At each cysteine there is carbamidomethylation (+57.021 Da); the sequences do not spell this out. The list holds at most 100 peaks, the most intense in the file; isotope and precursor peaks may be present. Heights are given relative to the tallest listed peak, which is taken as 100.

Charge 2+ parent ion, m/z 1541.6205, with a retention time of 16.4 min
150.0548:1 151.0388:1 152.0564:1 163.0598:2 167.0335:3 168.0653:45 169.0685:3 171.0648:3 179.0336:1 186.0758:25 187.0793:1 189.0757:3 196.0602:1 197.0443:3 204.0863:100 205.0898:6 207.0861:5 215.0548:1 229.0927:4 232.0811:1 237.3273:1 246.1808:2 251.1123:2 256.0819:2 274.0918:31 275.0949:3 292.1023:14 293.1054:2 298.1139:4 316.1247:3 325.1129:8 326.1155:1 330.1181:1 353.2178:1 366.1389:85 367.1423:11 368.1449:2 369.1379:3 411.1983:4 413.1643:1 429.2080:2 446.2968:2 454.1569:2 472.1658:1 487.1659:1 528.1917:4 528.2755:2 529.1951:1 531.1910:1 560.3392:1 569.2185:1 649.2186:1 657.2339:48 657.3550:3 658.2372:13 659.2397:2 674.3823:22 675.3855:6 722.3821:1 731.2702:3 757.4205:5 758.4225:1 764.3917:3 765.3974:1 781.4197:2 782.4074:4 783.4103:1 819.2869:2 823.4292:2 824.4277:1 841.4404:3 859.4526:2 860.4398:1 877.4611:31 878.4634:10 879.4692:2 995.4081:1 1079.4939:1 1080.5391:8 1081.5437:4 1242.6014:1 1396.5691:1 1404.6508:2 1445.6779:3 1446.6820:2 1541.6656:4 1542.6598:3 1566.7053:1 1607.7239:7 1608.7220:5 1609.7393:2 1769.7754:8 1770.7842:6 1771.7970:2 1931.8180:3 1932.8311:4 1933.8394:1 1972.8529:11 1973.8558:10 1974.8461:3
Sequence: GGN(HexNAc5Hex5NeuAc2)LSVK
Reliability: 90%
Mods: an N-glycan of composition HexNAc5Hex5NeuAc2 on N3 | Precursor error: -0.4 ppm | Explained intensity: 74% | Bond coverage: 4 of 6 | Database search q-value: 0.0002 | Neutral mass: 3081.226 Da | Stretches of unproven order: L4-S5
Annotation:
mz,ion
246.1808,y2
446.2968,y4
560.3392,y5
229.0927,b3
429.2080,b5
528.2755,b6
411.1983,b5-H2O
168.0653,oxonium HexNAc-2H2O
186.0758,oxonium HexNAc-H2O
204.0863,oxonium HexNAc
274.0918,oxonium NeuAc-H2O
292.1023,oxonium NeuAc
366.1389,oxonium HexHexNAc
528.1917,oxonium Hex2HexNAc
657.2339,oxonium HexHexNAcNeuAc
674.3823,Y0
877.4611,Y1
1080.5391,Y2
1242.6014,Y3
1404.6508,Y4
1566.7053,Y5
169.0685,oxonium HexNAc-2H2O isotope
187.0793,oxonium HexNAc-H2O isotope
205.0898,oxonium HexNAc isotope
275.0949,oxonium NeuAc-H2O isotope
293.1054,oxonium NeuAc isotope
367.1423,oxonium HexHexNAc isotope
368.1449,oxonium HexHexNAc 2nd isotope
529.1951,oxonium Hex2HexNAc isotope
658.2372,oxonium HexHexNAcNeuAc isotope
659.2397,oxonium HexHexNAcNeuAc 2nd isotope
675.3855,Y0 isotope
878.4634,Y1 isotope
879.4692,Y1 2nd isotope
1081.5437,Y2 isotope

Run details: Enzyme used for proteolysis: trypsin. Fragmentation by HCD.